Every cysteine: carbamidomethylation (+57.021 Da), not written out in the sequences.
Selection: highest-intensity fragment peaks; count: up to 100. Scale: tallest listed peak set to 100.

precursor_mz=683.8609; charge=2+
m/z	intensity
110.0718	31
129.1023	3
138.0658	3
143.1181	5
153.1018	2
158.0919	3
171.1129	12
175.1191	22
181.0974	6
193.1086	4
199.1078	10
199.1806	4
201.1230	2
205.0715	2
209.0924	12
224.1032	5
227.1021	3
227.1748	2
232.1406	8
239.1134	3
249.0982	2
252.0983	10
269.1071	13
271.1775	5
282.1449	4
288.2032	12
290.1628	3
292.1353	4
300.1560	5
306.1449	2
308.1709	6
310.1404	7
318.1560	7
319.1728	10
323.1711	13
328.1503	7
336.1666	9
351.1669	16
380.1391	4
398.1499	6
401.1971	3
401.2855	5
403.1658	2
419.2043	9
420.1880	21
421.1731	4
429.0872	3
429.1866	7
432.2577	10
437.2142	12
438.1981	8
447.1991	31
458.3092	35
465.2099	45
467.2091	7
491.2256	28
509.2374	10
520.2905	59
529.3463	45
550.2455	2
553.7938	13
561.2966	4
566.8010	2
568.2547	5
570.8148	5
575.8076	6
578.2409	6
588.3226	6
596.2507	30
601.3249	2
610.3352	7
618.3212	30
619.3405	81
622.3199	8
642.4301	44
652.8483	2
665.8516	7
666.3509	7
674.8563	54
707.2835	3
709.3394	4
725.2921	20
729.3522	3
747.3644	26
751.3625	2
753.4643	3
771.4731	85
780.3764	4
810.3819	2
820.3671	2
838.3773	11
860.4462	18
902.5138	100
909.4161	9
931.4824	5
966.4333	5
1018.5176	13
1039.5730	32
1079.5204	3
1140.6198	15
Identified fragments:
175.1191	y1
288.2032	y2
401.2855	y3
458.3092	y4
529.3463	y5
642.4301	y6
771.4731	y7
902.5138	y8
1039.5730	y9
520.2905	y9++
1140.6198	y10
570.8148	y10++
619.3405	y11++
227.1021	b2
328.1503	b3
465.2099	b4
596.2507	b5
725.2921	b6
838.3773	b7
909.4161	b8
966.4333	b9
1079.5204	b10
158.0919	y1-NH3
271.1775	y2-NH3
753.4643	y7-H2O
610.3352	y11-H2O++
209.0924	b2-H2O
310.1404	b3-H2O
447.1991	b4-H2O
578.2409	b5-H2O
707.2835	b6-H2O
820.3671	b7-H2O
199.1078	a2
300.1560	a3
437.2142	a4
568.2547	a5
810.3819	a7
674.8563	parent-H2O++
143.1181	int(GL-CO)
171.1129	int(GL)
199.1806	int(LL-CO)
227.1748	int(LL)
239.1134	int(TH)
269.1071	int(HM)
318.1560	int(PTH-H2O)
336.1666	int(PTH)
380.1391	int(HME-H2O)
398.1499	int(HME)
467.2091	int(PTHM)
709.3394	int(PTHMEI)
110.0718	imm. H
Candidate peptides:
  (ac)-SPTHMEIAGLLR | very high, 99%
PTMs: acetylation on the N-terminus | Precursor mass error: -0.2 ppm | Bond coverage: 11 of 11 | Source protein: KN motif and ankyrin repeat domain-containing protein 4 (KANK4, Q5T7N3) | Protein positions: 973-984 | Neutral mass: 1365.707 Da | Order not shown by the fragments: none

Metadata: The biological material was derived from Homo sapiens. Digested with trypsin. The fragments were produced by HCD.